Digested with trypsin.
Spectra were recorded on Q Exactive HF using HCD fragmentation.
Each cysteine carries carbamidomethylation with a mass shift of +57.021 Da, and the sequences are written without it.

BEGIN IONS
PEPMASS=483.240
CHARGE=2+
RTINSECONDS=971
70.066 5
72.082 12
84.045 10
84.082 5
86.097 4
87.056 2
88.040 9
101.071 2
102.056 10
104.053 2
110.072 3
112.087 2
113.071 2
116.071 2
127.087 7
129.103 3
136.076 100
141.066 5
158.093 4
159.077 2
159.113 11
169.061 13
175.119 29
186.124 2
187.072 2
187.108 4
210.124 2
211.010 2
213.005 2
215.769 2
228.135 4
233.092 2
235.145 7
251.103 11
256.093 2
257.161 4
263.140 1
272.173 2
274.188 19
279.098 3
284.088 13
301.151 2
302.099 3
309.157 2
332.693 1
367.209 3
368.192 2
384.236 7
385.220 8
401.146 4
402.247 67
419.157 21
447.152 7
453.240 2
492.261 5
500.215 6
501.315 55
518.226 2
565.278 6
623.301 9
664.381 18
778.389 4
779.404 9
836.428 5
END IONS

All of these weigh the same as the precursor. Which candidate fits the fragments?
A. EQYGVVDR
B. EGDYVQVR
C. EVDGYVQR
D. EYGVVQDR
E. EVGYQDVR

EGDYVQVR, candidate B. The matched b and y ions number 2 for A, 10 for B, 3 for C, 2 for D and 3 for E.

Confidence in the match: very high, 99%
Matched peaks: 72.08 imm V, 84.05 imm E-H2O, 88.04 imm D, 101.07 imm Q, 102.06 a1, 112.09 imm R-NH3, 136.08 imm Y, 158.09 y1-NH3, 159.08 a2, 169.06 b2-H2O, 175.12 y1, 187.07 b2, 228.14 int. VQ, 235.15 int. YV-CO, 251.10 int. DY-CO, 257.16 y2-NH3, 263.14 int. YV, 274.19 y2, 279.10 int. DY, 284.09 b3-H2O, 302.10 b3, 332.69 y5^2, 384.24 y3-H2O, 385.22 y3-NH3, 402.25 y3, 447.15 b4-H2O, 501.32 y4, 664.38 y5, 779.40 y6, 836.43 y7